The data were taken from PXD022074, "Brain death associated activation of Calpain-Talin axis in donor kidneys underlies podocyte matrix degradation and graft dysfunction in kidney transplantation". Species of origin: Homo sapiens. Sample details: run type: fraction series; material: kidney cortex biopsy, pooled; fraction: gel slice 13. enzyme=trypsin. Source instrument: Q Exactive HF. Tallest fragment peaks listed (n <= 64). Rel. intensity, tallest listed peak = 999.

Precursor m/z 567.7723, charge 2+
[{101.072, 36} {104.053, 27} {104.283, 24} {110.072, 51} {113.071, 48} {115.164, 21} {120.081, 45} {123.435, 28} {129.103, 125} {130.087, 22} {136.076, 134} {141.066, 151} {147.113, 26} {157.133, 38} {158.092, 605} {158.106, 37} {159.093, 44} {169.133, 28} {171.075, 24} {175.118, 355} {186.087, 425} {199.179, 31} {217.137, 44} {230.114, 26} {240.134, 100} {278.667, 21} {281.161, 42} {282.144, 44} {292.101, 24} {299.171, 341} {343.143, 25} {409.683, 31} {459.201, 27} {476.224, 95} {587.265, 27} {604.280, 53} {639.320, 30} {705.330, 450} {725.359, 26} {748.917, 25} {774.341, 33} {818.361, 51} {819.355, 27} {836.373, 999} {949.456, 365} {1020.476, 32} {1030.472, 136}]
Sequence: NAIMTQWDR (99%)
PTMs: none
Chemical formula: C48H75N15O15S
Theoretical neutral mass: 1133.5288 Da
Precursor mass error: +1.1 ppm
Bond coverage: 6 of 8
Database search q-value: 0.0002
Taxon: Homo sapiens
Observed mass: 1133.530 Da
Peak assignments: 836.373 y6, 158.092 a2, 705.330 y5, 186.087 b2, 949.456 y7, 175.118 y1, 299.171 b3, 476.224 y3, 604.280 y4, 818.361 y6-H2O, 159.093 immonium W, 282.144 b3-NH3, 281.161 b3-H2O, 101.072 immonium Q, 409.683 y6-H2O^2, 104.053 immonium M, 459.201 y3-NH3, 230.114 int TQ